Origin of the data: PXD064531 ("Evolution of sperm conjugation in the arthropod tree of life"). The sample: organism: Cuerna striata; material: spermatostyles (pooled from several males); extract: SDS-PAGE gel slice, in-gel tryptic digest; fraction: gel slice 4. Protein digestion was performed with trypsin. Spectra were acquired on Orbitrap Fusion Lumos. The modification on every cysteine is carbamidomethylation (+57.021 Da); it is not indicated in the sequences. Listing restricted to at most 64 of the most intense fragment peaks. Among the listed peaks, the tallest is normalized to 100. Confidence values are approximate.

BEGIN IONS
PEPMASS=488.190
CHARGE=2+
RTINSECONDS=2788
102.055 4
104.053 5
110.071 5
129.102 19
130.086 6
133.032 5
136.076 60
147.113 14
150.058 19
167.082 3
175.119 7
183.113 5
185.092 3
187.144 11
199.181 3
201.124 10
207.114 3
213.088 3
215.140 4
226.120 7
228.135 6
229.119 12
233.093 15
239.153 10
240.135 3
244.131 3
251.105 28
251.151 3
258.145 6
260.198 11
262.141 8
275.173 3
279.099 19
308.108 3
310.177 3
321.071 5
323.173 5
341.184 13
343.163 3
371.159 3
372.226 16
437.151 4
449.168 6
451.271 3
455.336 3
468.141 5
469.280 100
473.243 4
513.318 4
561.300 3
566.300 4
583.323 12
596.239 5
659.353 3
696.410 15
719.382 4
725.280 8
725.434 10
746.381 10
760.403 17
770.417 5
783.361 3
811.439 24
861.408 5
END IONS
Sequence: KCCFETM (35%); else another sequence or form (65%)
Fragment matches:
* 150.06 = y1
* 251.11 = y2
* 449.17 = b3
* 596.24 = b4
* 725.28 = b5
* 233.09 = y2-H2O
* 102.06 = imm E
* 104.05 = imm M